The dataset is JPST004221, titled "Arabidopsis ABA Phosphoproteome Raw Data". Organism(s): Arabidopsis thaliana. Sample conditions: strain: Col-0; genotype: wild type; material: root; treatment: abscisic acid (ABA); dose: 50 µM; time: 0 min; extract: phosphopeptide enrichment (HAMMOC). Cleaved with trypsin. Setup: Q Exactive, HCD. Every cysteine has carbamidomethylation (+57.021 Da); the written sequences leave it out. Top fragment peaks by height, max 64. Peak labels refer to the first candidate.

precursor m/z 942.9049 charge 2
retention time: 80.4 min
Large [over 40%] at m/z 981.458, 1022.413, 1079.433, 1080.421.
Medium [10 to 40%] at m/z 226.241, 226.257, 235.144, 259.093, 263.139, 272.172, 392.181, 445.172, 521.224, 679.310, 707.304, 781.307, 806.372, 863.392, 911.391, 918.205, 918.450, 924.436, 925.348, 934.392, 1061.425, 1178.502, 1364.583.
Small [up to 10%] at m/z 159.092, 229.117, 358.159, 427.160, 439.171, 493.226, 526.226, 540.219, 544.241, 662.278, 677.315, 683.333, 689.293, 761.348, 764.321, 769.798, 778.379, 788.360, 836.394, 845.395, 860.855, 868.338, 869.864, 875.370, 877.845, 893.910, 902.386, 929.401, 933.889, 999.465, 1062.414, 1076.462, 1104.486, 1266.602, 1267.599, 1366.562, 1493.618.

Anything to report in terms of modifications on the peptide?
Yes. On the peptide: phosphorylation on S14.

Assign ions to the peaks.
272.172	y2 +PR
439.171	y3 +S(ph)
781.307	y6 +PMN
868.338	y7 +S
1022.413	y9 +PG
1079.433	y10 +G
540.219	y10(2+)
1178.502	y11 +V
1364.583	y12 +W
1493.618	y13 +E
263.139	b2 +YV
392.181	b3 +E
521.224	b4 +E
707.304	b5 +W
806.372	b6 +V
863.392	b7 +G
683.333	y6-H3PO4
924.436	y9-H3PO4
981.458	y10-H3PO4
1061.425	y10-H2O
1062.414	y10-NH3
1266.602	y12-H3PO4
689.293	b5-H2O
788.360	b6-H2O
999.465	b9-H2O
235.144	a2
493.226	a4
679.310	a5
778.379	a6
893.910	precursor-H3PO4(2+)
934.392	precursor-NH3(2+)
229.117	int VE
259.093	int EE
358.159	int VEE
427.160	int EEW-H2O
445.172	int EEW
544.241	int VEEW
159.092	Imm-W
1267.599	y12-H3PO4 iso1

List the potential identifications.
YVEEWVGPGSPMNS(ph)PR
ID confidence: near certain, 99%
Could also be: none